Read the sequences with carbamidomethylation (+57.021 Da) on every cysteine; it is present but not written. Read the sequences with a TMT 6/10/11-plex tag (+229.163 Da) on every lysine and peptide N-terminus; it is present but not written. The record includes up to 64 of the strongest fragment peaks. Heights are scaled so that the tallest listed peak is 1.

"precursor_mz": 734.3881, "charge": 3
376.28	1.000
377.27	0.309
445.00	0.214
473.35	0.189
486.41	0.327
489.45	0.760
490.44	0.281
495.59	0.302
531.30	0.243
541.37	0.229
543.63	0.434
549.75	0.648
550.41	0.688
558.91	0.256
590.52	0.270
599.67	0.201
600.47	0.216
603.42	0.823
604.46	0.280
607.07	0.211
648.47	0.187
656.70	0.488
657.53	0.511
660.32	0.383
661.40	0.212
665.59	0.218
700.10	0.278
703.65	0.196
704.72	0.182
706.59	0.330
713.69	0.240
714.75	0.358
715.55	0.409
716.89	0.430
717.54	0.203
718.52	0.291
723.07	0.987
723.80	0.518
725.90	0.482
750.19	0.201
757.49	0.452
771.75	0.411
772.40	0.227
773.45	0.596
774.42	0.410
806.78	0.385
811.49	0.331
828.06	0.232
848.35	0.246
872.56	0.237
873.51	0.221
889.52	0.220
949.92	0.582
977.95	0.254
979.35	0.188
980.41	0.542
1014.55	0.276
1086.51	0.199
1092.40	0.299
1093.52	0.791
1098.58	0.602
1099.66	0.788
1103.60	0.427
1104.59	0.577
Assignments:
y12²⁺: 723.07
b3: 603.42
y9²⁺: 549.75
y9: 1098.58
y6: 773.45
b15²⁺: 949.92
y11²⁺: 657.53
b5: 757.49
b8: 1103.60
b12²⁺: 771.75
y5: 660.32
b3 13C: 604.46
y4: 531.30
y7: 872.56
b10²⁺: 665.59
y5 13C: 661.40
y10²⁺: 607.07
y11-H2O²⁺: 648.47
Top hit: IPYPGMTNPEVIQ(+0.98)NLER
Estimated probability: 0.85
Runners-up: IPYPGMTNPEVIQN(+0.98)LER, probability 0.15
Elemental formula: C95[13C]4H158N23[15N]O30S
Calculated mass: 2200.1401 Da
Precursor error: +1.1 ppm
Backbone bonds with an ion: 10 of 16
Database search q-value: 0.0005
Protein match: Tyrosine-protein kinase Lck (LCK, P06239)
Observed mass: 2200.142 Da
Order not shown by the fragments: I1-Y3, P4-G5, P9-E10, N14-L15, E16-R17

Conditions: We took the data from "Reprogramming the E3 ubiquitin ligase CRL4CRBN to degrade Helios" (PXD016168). Taxon: Homo sapiens. Experimental condition: run type: fraction series; strain: Jurkat; material: cells; health: T-cell acute lymphoblastic leukemia cell line; time: 4 hours; tmt channels: vehicle (DMSO) x3, ALV1 1 µM, ALV2 1 µM; fraction: 7. The protease here was trypsin. These are CID spectra acquired on Orbitrap Fusion Lumos. Low-resolution MS/MS; allow 0.5 m/z on fragment masses.